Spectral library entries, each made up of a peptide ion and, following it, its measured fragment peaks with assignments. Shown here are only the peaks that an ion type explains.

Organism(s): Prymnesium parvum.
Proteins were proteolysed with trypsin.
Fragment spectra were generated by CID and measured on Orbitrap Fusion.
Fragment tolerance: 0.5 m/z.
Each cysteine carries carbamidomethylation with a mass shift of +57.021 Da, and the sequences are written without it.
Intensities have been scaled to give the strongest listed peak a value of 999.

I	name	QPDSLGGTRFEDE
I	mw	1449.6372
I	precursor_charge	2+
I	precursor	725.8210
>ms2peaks
- 245.05[24] [y2-18]
- 263.08[110] [y2]
- 392.25[38] [y3]
- 411.20[82] [b4-17]
- 524.14[71] [b5-17]
- 539.24[88] [y4]
- 581.24[55] [b6-17]
- 695.35[76] [y5]
- 716.83[999] [precursor-18(2+)]
- 796.34[30] [y6]
- 853.43[77] [y7]
- 854.39[35] [y7 isotope]
- 892.44[40] [y8-18]
- 895.45[174] [b9-17]
- 896.42[47] [b9-17 isotope]
- 910.43[380] [y8]
- 911.40[146] [y8 isotope]
- 1023.57[29] [y9]
- 1042.55[77] [b10-17]
- 1110.50[28] [y10]
- 1171.56[220] [b11-17]
- 1172.52[98] [b11-17 isotope]
- 1286.56[47] [b12-17]
- 1287.60[27] [b12-17 isotope]
Confidence in the match: secure, 99%

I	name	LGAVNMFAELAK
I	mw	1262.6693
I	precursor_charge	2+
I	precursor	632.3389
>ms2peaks
- 242.17[430] [b3]
- 313.22[525] [a4 or y3-18]
- 331.20[284] [y3]
- 341.27[305] [b4]
- 438.18[288] [b5-17]
- 460.26[225] [y4]
- 531.35[408] [y5]
- 569.46[147] [b6-17]
- 586.37[183] [b6]
- 678.39[808] [y6]
- 809.44[265] [y7]
- 923.48[999] [y8]
Confidence in the match: secure, 99%